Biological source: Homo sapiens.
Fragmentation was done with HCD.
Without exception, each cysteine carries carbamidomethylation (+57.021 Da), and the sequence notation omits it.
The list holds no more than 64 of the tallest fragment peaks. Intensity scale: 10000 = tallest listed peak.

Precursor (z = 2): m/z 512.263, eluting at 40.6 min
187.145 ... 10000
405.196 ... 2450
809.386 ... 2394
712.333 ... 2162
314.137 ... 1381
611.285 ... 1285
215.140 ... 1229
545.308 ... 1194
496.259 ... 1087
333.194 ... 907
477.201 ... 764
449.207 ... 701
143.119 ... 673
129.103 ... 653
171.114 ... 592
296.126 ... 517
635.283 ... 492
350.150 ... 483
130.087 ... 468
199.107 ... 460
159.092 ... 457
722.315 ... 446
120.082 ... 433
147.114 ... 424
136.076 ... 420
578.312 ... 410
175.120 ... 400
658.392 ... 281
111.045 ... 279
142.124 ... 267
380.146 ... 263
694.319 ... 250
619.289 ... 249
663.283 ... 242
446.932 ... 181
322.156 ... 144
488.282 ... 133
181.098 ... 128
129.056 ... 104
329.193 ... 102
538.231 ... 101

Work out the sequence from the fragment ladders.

Precursor m/z = 512.263, charge = 2+, neutral mass = 1022.511 Da.

y ladder, read from the C-terminal end, beginning with water plus a proton (19.018):
y1 147.114: +128.096 = K
y2 333.194: +186.080 = W
y3 496.259: +163.065 = Y
y4 611.285: +115.026 = D
y5 712.333: +101.048 = T
y6 809.386: +97.053 = P
What is left from the last y ion to MH+: 214.13 = a gap consistent with L/I + T

From these steps alone: {214.13}PTDYWK.

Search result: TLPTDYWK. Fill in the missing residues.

214.13 Da is TL, whose residues add up to 214.132.
Total: 1022.507 Da calculated, 1022.511 Da from the precursor.

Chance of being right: 99%
Fragment ions: 129.103 -> y1-H2O, 130.087 -> y1-NH3, 136.076 -> Y immonium, 147.114 -> y1, 159.092 -> W immonium, 171.114 -> int(PT-CO), 181.098 -> int(PT-H2O), 187.145 -> a2, 199.107 -> int(PT), 215.140 -> b2, 296.126 -> int(PTD-H2O), 314.137 -> int(PTD), 322.156 -> int(YW-CO), 333.194 -> y2, 350.150 -> int(YW), 380.146 -> int(TDY), 405.196 -> y6^2+, 477.201 -> int(PTDY), 496.259 -> y3, 611.285 -> y4, 663.283 -> int(PTDYW), 694.319 -> y5-H2O, 712.333 -> y5, 809.386 -> y6